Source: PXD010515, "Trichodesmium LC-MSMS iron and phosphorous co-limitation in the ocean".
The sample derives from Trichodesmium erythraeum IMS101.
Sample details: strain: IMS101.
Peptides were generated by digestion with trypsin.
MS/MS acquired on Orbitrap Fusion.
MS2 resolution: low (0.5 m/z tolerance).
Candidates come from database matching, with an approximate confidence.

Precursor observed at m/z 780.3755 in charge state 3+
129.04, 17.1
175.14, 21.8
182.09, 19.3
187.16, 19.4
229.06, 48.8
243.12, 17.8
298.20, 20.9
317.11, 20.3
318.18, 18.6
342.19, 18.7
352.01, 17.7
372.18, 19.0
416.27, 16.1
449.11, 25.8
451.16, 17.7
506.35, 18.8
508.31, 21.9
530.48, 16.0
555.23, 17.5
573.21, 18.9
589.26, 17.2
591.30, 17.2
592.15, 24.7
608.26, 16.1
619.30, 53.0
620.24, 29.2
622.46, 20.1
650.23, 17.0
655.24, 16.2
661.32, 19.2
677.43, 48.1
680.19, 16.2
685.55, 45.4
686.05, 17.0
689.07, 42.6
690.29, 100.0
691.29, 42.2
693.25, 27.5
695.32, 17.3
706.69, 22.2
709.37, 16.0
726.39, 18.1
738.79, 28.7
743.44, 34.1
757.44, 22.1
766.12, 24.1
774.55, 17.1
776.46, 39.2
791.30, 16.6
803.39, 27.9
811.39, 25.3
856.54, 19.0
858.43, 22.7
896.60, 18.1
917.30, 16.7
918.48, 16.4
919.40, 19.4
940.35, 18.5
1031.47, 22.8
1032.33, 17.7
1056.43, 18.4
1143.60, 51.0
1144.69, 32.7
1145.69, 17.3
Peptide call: NGGISPEANPNGSLNNIAGIC(cam)NR, 0.99
Mods: carbamidomethylation on C21; Elemental formula: C94H155N33O35S; Calculated monoisotopic mass: 2338.1084 Da; Species: Trichodesmium erythraeum; Residues whose order the peaks leave open: N1-G3, S5-E7, N9-G12, S13-L14, G19-I20, C21-N22
Peak identities: 175.14 (y1+) | 229.06 (b3+) | 342.19 (b4+) | 449.11 (y3+) | 555.23 (b12++) | 589.26 (b13-H2O++) | 619.30 (y5+) | 655.24 (b7+) | 690.29 (y6+) | 691.29 (y6+ isotope) | 726.39 (b8+) | 774.55 (prec-H2O+++) | 803.39 (y7+) | 917.30 (y8+) | 919.40 (b10-H2O+) | 1031.47 (y9+) | 1032.33 (y9+ isotope)